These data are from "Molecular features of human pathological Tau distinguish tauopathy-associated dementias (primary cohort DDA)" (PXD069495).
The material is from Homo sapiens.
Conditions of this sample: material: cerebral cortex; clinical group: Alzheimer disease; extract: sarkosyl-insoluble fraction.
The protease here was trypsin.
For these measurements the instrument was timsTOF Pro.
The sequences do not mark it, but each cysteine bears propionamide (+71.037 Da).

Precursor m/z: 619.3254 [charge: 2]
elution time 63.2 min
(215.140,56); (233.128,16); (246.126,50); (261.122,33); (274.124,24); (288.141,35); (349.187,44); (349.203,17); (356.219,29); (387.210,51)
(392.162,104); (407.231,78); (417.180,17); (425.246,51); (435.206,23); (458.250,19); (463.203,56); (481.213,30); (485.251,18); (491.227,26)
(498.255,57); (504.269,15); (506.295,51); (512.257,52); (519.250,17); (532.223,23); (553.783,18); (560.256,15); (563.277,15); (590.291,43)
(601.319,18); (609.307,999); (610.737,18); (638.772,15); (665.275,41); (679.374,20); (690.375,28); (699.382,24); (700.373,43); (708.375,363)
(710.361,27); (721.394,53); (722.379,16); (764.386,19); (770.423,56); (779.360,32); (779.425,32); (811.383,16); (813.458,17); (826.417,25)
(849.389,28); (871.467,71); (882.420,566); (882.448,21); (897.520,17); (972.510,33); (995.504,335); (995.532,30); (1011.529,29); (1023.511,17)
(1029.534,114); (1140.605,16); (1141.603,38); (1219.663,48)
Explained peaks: y3 at 349.187 | y4 at 512.257 | y5 at 609.307 | y6 at 708.375 | y7 at 882.420 | y8 at 995.504 | y8++ at 498.255 | b3 at 356.219 | a2 at 215.140 | int(PY-CO) at 233.128 | int(CV-CO) at 246.126 | int(PY) at 261.122 | int(CV) at 274.124 | int(PYM) at 392.162 | int(PYMA) at 463.203
Peptide matches:
- EIICVPYMAK - possible
- ELICVPYMAK - possible
The I/L forms fit the peaks equally well.
Observed mass: 1236.636 Da